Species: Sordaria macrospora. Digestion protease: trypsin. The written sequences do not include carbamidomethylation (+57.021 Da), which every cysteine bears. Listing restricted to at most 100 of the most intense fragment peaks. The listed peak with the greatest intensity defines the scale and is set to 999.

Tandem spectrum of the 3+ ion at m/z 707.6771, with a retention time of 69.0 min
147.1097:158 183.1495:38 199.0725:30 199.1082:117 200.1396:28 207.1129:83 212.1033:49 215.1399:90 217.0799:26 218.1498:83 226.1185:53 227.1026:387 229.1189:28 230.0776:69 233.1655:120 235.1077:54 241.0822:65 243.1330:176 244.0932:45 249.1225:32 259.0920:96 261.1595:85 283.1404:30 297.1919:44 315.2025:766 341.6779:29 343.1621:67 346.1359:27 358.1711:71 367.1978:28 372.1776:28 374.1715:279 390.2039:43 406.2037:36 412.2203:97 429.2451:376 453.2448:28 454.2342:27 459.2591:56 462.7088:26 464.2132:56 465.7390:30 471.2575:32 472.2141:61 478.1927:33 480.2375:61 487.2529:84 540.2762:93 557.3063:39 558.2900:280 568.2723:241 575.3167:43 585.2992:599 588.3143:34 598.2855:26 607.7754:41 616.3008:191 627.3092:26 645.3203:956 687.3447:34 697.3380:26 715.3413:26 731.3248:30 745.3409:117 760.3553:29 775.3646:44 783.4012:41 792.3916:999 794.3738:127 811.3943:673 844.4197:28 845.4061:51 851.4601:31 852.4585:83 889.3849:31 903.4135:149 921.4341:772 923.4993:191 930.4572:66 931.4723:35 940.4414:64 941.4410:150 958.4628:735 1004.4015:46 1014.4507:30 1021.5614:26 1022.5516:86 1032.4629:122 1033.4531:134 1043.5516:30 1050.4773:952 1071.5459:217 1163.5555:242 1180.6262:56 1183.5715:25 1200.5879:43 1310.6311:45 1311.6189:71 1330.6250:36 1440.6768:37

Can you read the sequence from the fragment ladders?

Taking the precursor at m/z 707.6771 with its charge of 3+, we get a neutral mass of 2120.009 Da.

y-ion ladder, read starting at the C-terminus, from H2O plus a proton (19.018):
y2 218.1498: +199.1320 = tentatively A + K, order unknown
y3 315.2025: +97.0527 = P
y4 429.2451: +114.0426 = N
y5 558.2900: +129.0449 = E
y6 645.3203: +87.0303 = S
y7 792.3916: +147.0713 = F
y8 921.4341: +129.0425 = E
y9 1050.4773: +129.0432 = E
y10 1163.5555: +113.0782 = L/I
y11 1310.6311: +147.0756 = F
The last y ion falls 810.39 short of MH+, which corresponds to residues left unassigned

b ladder, starting at 1.007 for a proton, read from the N-terminus:
b(n) 358.1711: +357.1638 = residues left unassigned
b(n) 472.2141: +114.0430 = N
b(n) 585.2992: +113.0851 = L/I
b(n) 811.3943: +226.0951 = tentatively E + P, order unknown
b(n) 958.4628: +147.0685 = F
b(n) 1071.5459: +113.0831 = L/I
b(n) 1200.5879: +129.0420 = E

These singly charged ions give only part of the sequence: [357.1638]NL[226.0951]FLEEFSENP[199.1320]. L is written for L/I.

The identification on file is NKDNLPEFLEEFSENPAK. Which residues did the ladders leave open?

357.1638 Da is NKD, whose residues add up to 357.165.
226.0951 Da is PE, whose residues add up to 226.095.
199.1320 Da is AK, whose residues add up to 199.132.
Total: 2120.006 Da calculated, 2120.009 Da from the precursor.

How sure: 0.99
Peak assignments: y7 = 792.3916, y6 = 645.3203, y9 = 1050.4773, y8 = 921.4341, y3 = 315.2025, b8 = 958.4628, b7 = 811.3943, b5 = 585.2992, int PE = 227.1026, y4 = 429.2451, y5 = 558.2900, int PEF = 374.1715, y10 = 1163.5555, b5-NH3 = 568.2723, b9 = 1071.5459, int PEFLE = 616.3008, int LE = 243.1330, b8-NH3 = 941.4410, y8-H2O = 903.4135, y9-NH3 = 1033.4531, b7-NH3 = 794.3738, y9-H2O = 1032.4629, int FL-CO = 233.1655, int PEFLEE = 745.3409, int PE-CO = 199.1082, y4-NH3 = 412.2203, int EE = 259.0920, y5-H2O = 540.2762, int LE-CO = 215.1399, int FL = 261.1595, int LPEF = 487.2529, int FS-CO = 207.1129, y2 = 218.1498, b11-H2O = 1311.6189, b3 = 358.1711, int DN = 230.0776, int DNL = 343.1621, int EE-H2O = 241.0822, b8-H2O = 940.4414, b4 = 472.2141, int FS = 235.1077, b2-NH3 = 226.1185, int NP = 212.1033, int EN = 244.0932, y11 = 1310.6311, y7-NH3 = 775.3646, y3-H2O = 297.1919, int EFL = 390.2039, b10 = 1200.5879, a7 = 783.4012, a5 = 557.3063, b7 2+ = 406.2037, int FSEN = 478.1927, int KDNL = 471.2575, int NPA = 283.1404, int SE-H2O = 199.0725, a9 = 1043.5516, y13-NH3 2+ = 760.3553, b6 2+ = 341.6779, int LEE = 372.1776, y2-H2O = 200.1396, int SE = 217.0799, y6-H2O = 627.3092, b10-NH3 = 1183.5715